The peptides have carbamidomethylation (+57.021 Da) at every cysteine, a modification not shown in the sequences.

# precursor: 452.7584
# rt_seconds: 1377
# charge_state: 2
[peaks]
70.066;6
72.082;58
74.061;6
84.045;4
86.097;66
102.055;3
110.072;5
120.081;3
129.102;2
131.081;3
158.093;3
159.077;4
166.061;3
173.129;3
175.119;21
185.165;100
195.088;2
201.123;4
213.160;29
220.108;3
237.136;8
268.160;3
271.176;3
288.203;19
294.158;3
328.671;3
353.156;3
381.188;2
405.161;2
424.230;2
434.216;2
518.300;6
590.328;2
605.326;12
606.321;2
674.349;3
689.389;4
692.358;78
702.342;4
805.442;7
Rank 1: VLSSTEIR
Match confidence: very high, 99%
Mods: none | Calculated monoisotopic mass: 903.5025 Da | Precursor mass error: -0.3 ppm | Share of listed intensity explained: 85% | Bond coverage: 5 of 7 | Source protein: Riboflavin biosynthesis protein (ribF, Q0RDS9) | Precursor neutral mass: 903.502 Da | Order not fixed by the main ion series: S4-E6
Peak labels:
V immonium 72.08
T immonium 74.06
E-H2O immonium 84.05
L/I immonium 86.10
E immonium 102.06
y1-NH3 158.09
internal-LS-CO 173.13
y1 175.12
a2 185.17
internal-LS 201.12
b2 213.16
y2-NH3 271.18
y2 288.20
y5-H2O++ 294.16
internal-SSTE 405.16
y5 605.33
y6-H2O 674.35
y6 692.36
y7 805.44

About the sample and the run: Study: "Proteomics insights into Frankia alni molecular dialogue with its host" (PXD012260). The sample material stems from Frankia alni ACN14a. Sample conditions: strain: ACN14a. Proteolysis was carried out with trypsin. The spectra were recorded on Q Exactive.